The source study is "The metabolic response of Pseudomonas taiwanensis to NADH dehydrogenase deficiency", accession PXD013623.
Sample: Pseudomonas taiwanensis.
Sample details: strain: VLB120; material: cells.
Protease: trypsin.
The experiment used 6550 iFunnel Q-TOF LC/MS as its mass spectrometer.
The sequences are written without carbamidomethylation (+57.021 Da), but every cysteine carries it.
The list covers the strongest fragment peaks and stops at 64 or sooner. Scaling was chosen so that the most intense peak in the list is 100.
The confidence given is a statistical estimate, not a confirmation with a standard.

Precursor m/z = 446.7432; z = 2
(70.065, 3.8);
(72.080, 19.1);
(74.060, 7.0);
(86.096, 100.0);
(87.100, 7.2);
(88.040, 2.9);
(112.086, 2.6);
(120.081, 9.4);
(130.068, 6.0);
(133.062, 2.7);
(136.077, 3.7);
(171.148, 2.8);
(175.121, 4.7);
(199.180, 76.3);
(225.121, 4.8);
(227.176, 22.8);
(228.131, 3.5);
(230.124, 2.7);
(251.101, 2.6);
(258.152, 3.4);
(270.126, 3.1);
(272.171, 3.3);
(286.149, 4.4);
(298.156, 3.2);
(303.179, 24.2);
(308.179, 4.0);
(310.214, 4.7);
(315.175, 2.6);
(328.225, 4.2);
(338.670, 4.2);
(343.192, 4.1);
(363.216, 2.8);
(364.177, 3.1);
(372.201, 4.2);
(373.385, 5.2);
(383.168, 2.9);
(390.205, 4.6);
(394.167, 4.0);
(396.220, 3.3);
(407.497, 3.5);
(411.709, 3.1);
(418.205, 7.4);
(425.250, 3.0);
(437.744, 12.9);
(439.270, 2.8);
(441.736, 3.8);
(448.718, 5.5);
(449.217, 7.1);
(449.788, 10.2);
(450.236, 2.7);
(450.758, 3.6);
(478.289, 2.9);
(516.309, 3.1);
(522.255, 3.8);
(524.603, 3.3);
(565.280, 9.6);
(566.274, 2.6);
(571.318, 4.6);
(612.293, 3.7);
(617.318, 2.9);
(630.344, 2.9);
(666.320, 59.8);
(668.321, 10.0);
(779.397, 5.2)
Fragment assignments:
- 175.121: y1 +R
- 303.179: y2 +Q
- 418.205: y3 +D
- 565.280: y4 +F
- 666.320: y5 +T
- 779.397: y6 +I
- 390.205: y6++
- 227.176: b2 +II
- 328.225: b3 +T
- 286.149: y2-NH3
- 310.214: b3-H2O
- 199.180: a2
- 437.744: parent-H2O++
- 74.060: Imm-T
- 86.096: Imm-L/I
- 88.040: Imm-D
- 112.086: Imm-R-NH3
- 120.081: Imm-F
- 87.100: Imm-L/I isotope
Proposed peptide: IITFDQR
Match confidence: secure
Modified residues: none; Calculated monoisotopic mass: 891.4814 Da; Error: -10.7 ppm; Intensity explained: 66%; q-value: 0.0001; Observed mass: 891.472 Da